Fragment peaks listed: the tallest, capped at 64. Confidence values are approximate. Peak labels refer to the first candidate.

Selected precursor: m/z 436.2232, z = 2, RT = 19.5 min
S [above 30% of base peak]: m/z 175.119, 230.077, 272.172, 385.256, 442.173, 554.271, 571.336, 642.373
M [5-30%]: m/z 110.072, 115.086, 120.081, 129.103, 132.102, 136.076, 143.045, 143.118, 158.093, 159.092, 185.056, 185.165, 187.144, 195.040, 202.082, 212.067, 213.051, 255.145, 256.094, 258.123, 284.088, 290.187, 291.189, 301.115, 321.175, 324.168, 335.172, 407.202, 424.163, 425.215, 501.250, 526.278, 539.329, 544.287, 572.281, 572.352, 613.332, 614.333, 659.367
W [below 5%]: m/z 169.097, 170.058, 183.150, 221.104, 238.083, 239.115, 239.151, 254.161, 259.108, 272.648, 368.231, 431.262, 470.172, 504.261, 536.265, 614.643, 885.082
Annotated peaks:
| m/z | ion |
|---|---|
| 175.119 | y1 |
| 272.172 | y2 |
| 385.256 | y3 |
| 571.336 | y4 |
| 642.373 | y5 |
| 230.077 | b2 |
| 301.115 | b3 |
| 158.093 | y1-NH3 |
| 254.161 | y2-H2O |
| 255.145 | y2-NH3 |
| 368.231 | y3-NH3 |
| 212.067 | b2-H2O |
| 213.051 | b2-NH3 |
| 284.088 | b3-NH3 |
| 470.172 | b4-NH3 |
| 202.082 | a2 |
| 258.123 | AW internal |
| 159.092 | W immonium |
What it could be:
* DNAWIPR [0.50]
* DNAWLPR [0.50]
Measured neutral mass: 870.432 Da

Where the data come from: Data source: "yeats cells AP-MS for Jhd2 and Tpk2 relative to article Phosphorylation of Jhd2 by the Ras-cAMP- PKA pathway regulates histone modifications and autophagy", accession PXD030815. organism=Saccharomyces cerevisiae. Sample conditions: material: affinity-purified protein complexes from cell lysate; medium: YPD rich medium; time: grown to OD600 1.0; extract: anti-FLAG or IgG bead affinity purification, on-bead trypsin digest. Proteins were cut into peptides with trypsin. Peptides were fragmented with HCD and the spectra were recorded on Q Exactive HF.